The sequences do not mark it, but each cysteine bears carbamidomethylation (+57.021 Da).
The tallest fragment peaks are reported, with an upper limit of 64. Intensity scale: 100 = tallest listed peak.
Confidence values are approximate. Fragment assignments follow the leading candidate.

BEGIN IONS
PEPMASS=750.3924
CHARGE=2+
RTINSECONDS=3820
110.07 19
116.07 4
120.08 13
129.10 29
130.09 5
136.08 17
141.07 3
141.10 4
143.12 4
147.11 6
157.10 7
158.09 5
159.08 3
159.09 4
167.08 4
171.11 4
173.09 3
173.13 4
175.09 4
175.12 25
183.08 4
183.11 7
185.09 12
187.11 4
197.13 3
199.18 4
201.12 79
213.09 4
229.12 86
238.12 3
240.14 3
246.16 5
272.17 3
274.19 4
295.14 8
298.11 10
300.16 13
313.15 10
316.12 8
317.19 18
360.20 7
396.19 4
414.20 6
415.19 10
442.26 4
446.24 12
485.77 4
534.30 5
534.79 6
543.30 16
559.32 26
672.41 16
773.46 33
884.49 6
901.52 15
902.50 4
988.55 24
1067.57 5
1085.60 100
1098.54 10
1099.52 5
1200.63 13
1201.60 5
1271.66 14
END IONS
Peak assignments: 157.10 PS-CO internal, 158.09 y1-NH3, 167.08 PS-H2O internal, 175.12 y1, 185.09 PS internal, 201.12 a2, 213.09 DP internal, 229.12 b2, 246.16 y2, 295.14 PSQ-H2O internal, 298.11 EAD-H2O internal, 300.16 b3, 313.15 PSQ internal, 316.12 EAD internal, 317.19 y3, 414.20 PSQT internal, 415.19 b4, 442.26 y8-H2O++, 446.24 y4, 485.77 y9-H2O++, 534.30 y10-H2O++, 534.79 y10-NH3++, 543.30 y10++, 559.32 y5, 672.41 y6, 773.46 y7, 884.49 y8-NH3, 901.52 y8, 988.55 y9, 1085.60 y10, 1200.63 y11, 1271.66 y12
Candidates: {"VEADPSQTILEAAR": 0.99}
Modifications: none
Chemical formula: C63H106N18O24
Error: +5.0 ppm
Bond coverage: 12 of 13
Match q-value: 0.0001
Order not shown by the fragments: V1-E2

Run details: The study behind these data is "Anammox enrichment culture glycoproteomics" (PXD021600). The study covers Candidatus Kuenenia stuttgartensis and Candidatus Brocadia sapporoensis. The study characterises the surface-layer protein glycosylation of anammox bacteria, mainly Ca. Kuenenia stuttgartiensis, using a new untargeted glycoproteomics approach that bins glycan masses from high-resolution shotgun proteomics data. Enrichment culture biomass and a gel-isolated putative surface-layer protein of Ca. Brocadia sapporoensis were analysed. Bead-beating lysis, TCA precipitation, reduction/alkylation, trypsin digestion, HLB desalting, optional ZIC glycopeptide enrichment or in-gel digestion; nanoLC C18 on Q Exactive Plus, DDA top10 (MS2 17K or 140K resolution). Sample details: material: enrichment culture biomass. Digestion protease: trypsin. How were the ions fragmented? By HCD.